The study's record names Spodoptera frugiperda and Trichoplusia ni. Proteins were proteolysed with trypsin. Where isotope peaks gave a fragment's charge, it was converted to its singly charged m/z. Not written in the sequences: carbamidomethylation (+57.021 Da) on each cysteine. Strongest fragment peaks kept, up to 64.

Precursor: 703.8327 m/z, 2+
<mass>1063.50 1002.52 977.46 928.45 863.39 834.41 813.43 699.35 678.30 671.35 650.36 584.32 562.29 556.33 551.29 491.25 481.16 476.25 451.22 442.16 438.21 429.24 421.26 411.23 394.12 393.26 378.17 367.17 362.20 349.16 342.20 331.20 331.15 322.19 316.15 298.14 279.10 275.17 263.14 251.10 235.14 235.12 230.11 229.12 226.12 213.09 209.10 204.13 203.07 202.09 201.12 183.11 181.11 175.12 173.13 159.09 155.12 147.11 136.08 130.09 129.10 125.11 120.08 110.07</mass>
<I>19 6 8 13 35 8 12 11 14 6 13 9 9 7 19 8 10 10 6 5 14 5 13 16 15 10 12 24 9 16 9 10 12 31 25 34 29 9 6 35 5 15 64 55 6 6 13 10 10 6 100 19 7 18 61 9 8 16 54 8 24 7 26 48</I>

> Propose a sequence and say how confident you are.
LSDYDYVLAHPN
Conf.: 99%
Alternative assignments: none found

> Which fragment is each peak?
201.12 b2 | 230.11 y2 | 173.13 a2 | 136.08 imm. Y | 110.07 imm. H | 251.10 DY-CO internal | 298.14 b3-H2O | 322.19 LAH internal | 279.10 DY internal | 316.15 b3 | 367.17 y3 | 551.29 y5 | 183.11 b2-H2O | 349.16 y3-H2O | 394.12 DYD internal | 235.12 HP internal | 438.21 y4 | 650.36 y6 | 928.45 y8 | 421.26 VLAH internal | 209.10 AH internal | 813.43 y7 | 378.17 DYV internal | 481.16 SDYD internal | 203.07 SD internal | 491.25 DYVL internal | 181.11 AH-CO internal | 263.14 YV internal | 213.09 y2-NH3 | 442.16 YDY internal | 235.14 YV-CO internal

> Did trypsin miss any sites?
None present.

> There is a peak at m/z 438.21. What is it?
Ion y4 is the peak at m/z 438.21: the last 4 residues (AHPN), charge 1+.

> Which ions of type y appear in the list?
y2, y3, y4, y5, y6, y7 and y8.